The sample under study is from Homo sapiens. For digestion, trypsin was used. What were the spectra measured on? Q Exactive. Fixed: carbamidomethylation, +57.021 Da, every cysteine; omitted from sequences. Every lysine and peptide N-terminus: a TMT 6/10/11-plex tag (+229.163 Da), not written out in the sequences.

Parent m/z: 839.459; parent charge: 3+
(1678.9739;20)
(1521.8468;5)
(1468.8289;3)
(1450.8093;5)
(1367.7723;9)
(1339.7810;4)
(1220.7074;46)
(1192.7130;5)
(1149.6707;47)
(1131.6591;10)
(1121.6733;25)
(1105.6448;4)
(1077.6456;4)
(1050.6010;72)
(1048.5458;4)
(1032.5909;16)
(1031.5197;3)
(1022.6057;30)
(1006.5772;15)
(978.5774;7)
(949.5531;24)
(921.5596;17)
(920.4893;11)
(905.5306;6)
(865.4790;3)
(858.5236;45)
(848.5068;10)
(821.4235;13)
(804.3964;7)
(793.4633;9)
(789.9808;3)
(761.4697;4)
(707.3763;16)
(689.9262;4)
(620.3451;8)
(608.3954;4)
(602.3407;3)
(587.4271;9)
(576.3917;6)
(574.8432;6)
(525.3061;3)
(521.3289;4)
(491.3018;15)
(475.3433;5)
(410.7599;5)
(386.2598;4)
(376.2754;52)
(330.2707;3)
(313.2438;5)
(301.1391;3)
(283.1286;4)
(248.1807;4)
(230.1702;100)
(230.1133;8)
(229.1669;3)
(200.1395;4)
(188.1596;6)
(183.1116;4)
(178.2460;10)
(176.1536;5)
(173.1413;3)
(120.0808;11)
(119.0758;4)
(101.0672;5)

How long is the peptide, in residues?
Residues: 16.

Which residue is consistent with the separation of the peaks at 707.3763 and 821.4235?
The residue mass of asparagine (N) is 114.0429, which matches the gap of 114.0472.

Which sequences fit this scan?
KTCTTVAFTQVNSEDK, confident

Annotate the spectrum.
376.2754 y1, 491.3018 y2, 620.3451 y3, 707.3763 y4, 821.4235 y5, 920.4893 y6, 1048.5458 y7, 587.4271 b1, 848.5068 b3, 949.5531 b4, 1050.6010 b5, 1149.6707 b6, 1220.7074 b7, 1367.7723 b8, 1468.8289 b9, 804.3964 y5-NH3, 1031.5197 y7-NH3, 1032.5909 b5-H2O, 1131.6591 b6-H2O, 1450.8093 b9-H2O, 921.5596 a4, 1022.6057 a5, 1121.6733 a6, 1192.7130 a7, 1339.7810 a8, 230.1133 internal-TQ, 120.0808 imm F, 230.1702 whole tag

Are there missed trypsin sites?
1: after K1.

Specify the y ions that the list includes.
y1, y2, y3, y4, y5, y6 and y7.